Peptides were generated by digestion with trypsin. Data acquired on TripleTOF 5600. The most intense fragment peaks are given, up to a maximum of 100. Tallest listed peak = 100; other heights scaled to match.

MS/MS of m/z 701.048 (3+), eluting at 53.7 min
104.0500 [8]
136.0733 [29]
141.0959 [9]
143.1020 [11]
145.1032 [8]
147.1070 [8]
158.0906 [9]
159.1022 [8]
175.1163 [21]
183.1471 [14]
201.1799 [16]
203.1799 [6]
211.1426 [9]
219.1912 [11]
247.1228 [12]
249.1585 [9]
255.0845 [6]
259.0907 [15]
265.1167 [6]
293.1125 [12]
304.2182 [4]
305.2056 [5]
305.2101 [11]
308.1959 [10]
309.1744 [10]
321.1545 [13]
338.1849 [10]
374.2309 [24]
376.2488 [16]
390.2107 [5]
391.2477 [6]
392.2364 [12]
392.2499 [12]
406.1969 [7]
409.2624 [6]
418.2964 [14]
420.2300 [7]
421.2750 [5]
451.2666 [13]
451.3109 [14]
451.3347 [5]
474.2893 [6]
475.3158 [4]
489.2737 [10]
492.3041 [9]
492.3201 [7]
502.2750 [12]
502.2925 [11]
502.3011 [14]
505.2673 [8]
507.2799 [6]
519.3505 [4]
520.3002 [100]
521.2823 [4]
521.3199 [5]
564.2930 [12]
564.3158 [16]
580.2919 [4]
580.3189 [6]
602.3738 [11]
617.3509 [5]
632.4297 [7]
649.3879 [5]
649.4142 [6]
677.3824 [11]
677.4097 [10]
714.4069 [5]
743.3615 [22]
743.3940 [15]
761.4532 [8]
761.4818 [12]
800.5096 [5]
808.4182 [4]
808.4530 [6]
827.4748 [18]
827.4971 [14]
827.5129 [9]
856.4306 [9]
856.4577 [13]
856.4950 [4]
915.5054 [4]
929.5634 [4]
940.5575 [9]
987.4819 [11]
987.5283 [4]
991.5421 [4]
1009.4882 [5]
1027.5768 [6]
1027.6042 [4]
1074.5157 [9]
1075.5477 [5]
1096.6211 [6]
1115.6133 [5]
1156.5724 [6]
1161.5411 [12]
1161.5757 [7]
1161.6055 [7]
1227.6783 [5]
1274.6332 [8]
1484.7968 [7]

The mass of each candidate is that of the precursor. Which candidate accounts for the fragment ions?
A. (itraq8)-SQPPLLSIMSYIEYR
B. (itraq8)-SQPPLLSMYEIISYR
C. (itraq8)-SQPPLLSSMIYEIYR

Pick C, (itraq8)-SQPPLLSSMIYEIYR.

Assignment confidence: firm, 99%
Assigned peaks: 520.30 = b2, 136.07 = imm Y, 743.36 = y5, 175.12 = y1, 827.50 = b5, 321.15 = y2-NH3, 451.27 = y3, 856.46 = y6, 392.25 = b1, 987.48 = y7, 305.21 = intact tag, 502.29 = b2-H2O, 308.20 = internal PPL, 338.18 = y2, 1074.52 = y8, 158.09 = y1-NH3, 492.30 = a2, 1274.63 = y10, 104.05 = imm M, 1161.58 = y9, 1484.80 = y12, 406.20 = internal IYE, 580.32 = y4, 1096.62 = b8-H2O, 617.35 = b3, 714.41 = b4, 1227.68 = b9-H2O, 1027.60 = b7
Apparently also in the isolation window: (itraq8)-LTLEPAAGGEQTTLEADVVLVSAGR [z=4] - 390.21 = y4, 489.27 = y5, 632.43 = b3, 929.56 = b6